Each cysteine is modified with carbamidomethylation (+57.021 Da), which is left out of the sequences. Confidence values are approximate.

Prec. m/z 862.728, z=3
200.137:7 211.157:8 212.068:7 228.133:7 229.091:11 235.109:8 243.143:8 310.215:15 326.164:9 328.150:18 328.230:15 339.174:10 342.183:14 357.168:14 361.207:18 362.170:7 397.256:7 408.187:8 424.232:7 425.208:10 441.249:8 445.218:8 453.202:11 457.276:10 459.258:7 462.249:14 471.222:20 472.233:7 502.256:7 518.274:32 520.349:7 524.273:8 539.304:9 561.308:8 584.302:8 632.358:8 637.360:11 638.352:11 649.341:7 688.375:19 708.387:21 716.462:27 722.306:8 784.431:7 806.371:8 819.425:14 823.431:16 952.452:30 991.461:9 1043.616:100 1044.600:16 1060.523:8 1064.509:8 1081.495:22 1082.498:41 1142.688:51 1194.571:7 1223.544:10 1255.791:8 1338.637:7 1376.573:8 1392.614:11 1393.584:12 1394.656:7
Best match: RVFDLGMGDDDGNLEEDFVTWR (good, 90%)
Modified residues: none; Elemental formula: C112H164N30O39S; Share of listed intensity explained: 23%; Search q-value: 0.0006; Neutral mass: 2585.162 Da; Residues the ladder does not order: R1-D4, L5-G6, G8-D9, D10-N13, E16-D17, T20-R22
Interpreted peaks:
518.274: b4
952.452: y7
1081.495: y8
708.387: y5
688.375: b6
819.425: b7
462.249: y3
991.461: b9
445.218: y3-17
806.371: y6-17
561.308: y4
1194.571: y9
362.170: internal VFD

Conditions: Sample: Oncorhynchus mykiss. Sample details: material: posterior intestinal mucosa; treatment: Yersinia ruckeri biotype 2 (A7959-11) bath exposure; time: 3 days post exposure; extract: FASP tryptic digest. The digest was prepared with trypsin. Acquisition instrument: TripleTOF 5600.